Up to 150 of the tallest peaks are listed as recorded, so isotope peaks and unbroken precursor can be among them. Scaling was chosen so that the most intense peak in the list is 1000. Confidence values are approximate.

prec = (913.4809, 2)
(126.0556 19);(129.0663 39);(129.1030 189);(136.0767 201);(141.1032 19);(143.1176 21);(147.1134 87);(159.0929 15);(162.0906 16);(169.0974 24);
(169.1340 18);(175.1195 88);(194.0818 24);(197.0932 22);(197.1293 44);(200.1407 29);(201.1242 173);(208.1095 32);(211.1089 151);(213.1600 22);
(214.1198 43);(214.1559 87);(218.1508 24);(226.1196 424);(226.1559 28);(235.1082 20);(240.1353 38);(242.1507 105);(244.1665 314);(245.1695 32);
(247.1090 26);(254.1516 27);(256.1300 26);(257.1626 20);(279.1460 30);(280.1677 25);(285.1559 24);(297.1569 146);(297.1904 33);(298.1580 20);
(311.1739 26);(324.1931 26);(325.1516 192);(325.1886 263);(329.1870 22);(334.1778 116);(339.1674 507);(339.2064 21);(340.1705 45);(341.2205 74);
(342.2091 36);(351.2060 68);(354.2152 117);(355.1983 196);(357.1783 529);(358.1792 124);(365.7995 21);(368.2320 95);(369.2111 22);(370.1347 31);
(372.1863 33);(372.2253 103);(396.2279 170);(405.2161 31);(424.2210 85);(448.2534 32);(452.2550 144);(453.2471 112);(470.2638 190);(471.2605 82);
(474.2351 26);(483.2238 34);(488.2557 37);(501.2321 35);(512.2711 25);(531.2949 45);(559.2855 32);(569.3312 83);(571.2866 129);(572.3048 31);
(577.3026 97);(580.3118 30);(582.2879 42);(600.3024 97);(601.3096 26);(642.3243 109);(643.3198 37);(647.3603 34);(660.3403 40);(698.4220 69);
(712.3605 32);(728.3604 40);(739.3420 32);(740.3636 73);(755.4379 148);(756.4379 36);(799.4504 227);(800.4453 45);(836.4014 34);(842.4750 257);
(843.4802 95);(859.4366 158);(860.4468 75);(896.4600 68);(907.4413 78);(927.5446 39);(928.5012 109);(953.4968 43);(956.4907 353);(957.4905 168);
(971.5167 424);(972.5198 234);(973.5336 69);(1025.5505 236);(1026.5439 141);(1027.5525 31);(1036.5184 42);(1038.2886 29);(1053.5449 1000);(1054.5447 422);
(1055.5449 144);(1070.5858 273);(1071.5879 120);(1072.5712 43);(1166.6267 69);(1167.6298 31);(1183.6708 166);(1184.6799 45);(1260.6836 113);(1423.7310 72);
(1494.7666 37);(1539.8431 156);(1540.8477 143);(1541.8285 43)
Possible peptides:
* APQVYTIPPPK(+27.99)EQMAK - good
Molecular formula: C83H132N20O24S
Calculated monoisotopic mass: 1824.9444 Da
Mass error: +1.6 ppm
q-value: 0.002
Neutral mass: 1824.947 Da
Order not shown by the fragments: A1-P2, P10-M14
Fragment ions:
- y9, 1053.5449
- y9 isotope, 1054.5447
- y8, 956.4907
- internal PQV, 325.1886
- immonium Y, 136.0767
- y1-H2O, 129.1030
- y2-NH3, 201.1242
- b4, 396.2279
- y8 isotope, 957.4905
- y7, 859.4366
- b3, 297.1569
- y9 2nd isotope, 1055.5449
- b6-H2O, 642.3243
- internal PPPK(+27.99)E, 577.3026
- a4, 368.2320
- y1, 147.1134
- y7 isotope, 860.4468
- y10, 1166.6267
- internal PPK(+27.99), 351.2060
- a5, 531.2949
- y9-NH3, 1036.5184
- b6, 660.3403
- internal PQVY, 488.2557
- b5, 559.2855
- internal PPK(+27.99)EQM, 739.3420
- y10 isotope, 1167.6298
- b3-H2O, 279.1460
- y2-H2O, 200.1407
- y2, 218.1508
- b2, 169.0974
- b3 isotope, 298.1580
- a2, 141.1032

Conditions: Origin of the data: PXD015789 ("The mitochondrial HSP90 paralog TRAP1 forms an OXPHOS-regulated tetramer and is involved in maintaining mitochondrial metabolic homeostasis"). The analysed material came from Homo sapiens. Recorded for this sample: strain: HEK293T; material: mitochondrial lysate pull-down; treatment: bait: TRAP1 E115A/R402A (low ATPase). Protein digestion was performed with trypsin. The peptide ions were fragmented by HCD; the mass spectrometer was Q Exactive.